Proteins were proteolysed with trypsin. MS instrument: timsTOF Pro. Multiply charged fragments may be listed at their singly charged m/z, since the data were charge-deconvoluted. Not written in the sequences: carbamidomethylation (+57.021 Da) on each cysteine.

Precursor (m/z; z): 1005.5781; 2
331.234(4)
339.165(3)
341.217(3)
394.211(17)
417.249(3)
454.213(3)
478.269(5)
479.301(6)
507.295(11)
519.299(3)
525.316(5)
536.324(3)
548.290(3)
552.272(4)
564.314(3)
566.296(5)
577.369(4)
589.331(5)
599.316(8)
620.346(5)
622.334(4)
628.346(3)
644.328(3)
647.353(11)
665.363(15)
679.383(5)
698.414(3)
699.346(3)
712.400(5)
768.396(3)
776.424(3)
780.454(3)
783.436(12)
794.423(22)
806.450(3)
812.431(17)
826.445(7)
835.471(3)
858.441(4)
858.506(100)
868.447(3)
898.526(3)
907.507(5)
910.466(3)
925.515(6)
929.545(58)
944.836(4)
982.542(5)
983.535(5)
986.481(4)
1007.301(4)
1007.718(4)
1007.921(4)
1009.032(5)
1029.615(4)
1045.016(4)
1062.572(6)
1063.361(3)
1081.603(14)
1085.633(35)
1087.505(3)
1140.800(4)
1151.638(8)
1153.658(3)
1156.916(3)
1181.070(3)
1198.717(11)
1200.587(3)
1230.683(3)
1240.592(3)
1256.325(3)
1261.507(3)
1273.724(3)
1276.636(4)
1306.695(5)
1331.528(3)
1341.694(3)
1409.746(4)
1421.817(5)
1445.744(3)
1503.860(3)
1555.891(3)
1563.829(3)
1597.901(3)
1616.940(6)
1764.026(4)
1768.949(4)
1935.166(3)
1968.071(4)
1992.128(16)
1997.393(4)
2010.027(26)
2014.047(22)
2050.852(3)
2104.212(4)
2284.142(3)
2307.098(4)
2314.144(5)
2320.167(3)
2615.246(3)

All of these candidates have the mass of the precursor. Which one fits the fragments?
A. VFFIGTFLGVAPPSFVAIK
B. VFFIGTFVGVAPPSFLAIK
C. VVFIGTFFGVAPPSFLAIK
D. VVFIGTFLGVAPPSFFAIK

A (VFFIGTFLGVAPPSFVAIK).

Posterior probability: 0.99
Annotation: 331.234 is y_3, 341.217 is internal LGVA, 394.211 is b_3, 417.249 is internal FLGV, 479.301 is a_4, 507.295 is b_4, 536.324 is a_5, 564.314 is b_5, 577.369 is y_5, 599.316 is internal PPSFVA, 647.353 is b_6-H2O, 665.363 is b_6, 794.423 is b_7-H2O, 812.431 is b_7, 858.506 is y_8, 907.507 is b_8-H2O, 925.515 is b_8, 929.545 is y_9, 982.542 is b_9, 1081.603 is b_10, 1085.633 is y_11, 1198.717 is y_12, 1503.860 is y_15, 1616.940 is y_16